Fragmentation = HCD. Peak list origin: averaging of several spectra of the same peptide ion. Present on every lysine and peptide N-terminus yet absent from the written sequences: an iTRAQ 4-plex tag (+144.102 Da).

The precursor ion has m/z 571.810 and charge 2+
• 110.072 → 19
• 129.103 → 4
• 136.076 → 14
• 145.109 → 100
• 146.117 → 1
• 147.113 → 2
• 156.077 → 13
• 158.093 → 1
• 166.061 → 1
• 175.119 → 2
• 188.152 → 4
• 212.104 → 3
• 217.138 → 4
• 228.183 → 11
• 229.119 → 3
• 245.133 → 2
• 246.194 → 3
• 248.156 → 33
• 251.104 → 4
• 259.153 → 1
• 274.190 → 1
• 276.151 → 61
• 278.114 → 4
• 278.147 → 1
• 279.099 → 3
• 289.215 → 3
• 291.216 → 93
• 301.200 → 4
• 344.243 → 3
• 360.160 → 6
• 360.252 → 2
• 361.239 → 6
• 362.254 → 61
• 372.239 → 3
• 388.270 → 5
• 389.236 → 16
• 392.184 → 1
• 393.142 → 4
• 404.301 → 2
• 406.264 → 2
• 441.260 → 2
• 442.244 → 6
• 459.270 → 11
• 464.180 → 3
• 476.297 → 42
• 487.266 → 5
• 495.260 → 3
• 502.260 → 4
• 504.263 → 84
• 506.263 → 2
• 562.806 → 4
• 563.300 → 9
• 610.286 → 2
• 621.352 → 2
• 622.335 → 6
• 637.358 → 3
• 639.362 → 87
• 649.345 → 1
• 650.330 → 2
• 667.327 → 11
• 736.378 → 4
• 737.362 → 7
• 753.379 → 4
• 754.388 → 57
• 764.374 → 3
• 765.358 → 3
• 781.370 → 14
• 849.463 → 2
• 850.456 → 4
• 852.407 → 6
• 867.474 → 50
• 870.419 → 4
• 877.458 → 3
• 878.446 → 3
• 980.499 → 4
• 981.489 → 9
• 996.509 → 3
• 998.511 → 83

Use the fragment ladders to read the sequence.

The uncharged mass of the precursor at m/z 571.810 (2+) is 1141.605 Da.

Here is the y series, read from the C-terminus and starting from water plus a proton (19.018):
y1 291.216: +272.198 = K(+144.10)
y2 362.254: +71.038 = A
y3 476.297: +114.043 = N
y4 639.362: +163.065 = Y
y5 754.388: +115.026 = D
y6 867.474: +113.086 = L/I
From the last y ion to the intact peptide (MH+): 275.14 = M with the terminal +144.10

b series, read from the N-terminus, starting from a proton (1.007):
b1 276.151: +275.144 = M with the terminal +144.10
b2 389.236: +113.085 = L/I
b3 504.263: +115.027 = D
b4 667.327: +163.064 = Y
b5 781.370: +114.043 = N
b6 852.407: +71.037 = A
The gap from the last b ion to the whole peptide (MH+, less water) is 272.20, which corresponds to K(+144.10)

So the match is MIDYNAK, and its mass works out to 1141.605 Da. These steps cannot tell L from I.

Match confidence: 99%
Assigned peaks: {"cleaved tag": 145.109, "y1": 291.216, "y4": 639.362, "b3": 504.263, "b1": 276.151, "y2": 362.254, "y5": 754.388, "y6": 867.474, "y3": 476.297, "a1": 248.156, "b2": 389.236, "imm Y": 136.076, "b5": 781.370, "y3-NH3": 459.270, "b4": 667.327, "p-NH3²⁺": 563.300, "y5-NH3": 737.362, "b6": 852.407, "a2": 361.239, "y4-NH3": 622.335, "p-H2O²⁺": 562.806, "a5": 753.379, "int DYN": 393.142, "int DY-CO": 251.104, "int YN": 278.114, "y5-H2O": 736.378, "int DYNA": 464.180, "int ID": 229.119, "int DY": 279.099, "y2-H2O": 344.243, "y6-H2O": 849.463, "y4-H2O": 621.352, "y1-NH3": 274.190, "int IDY": 392.184}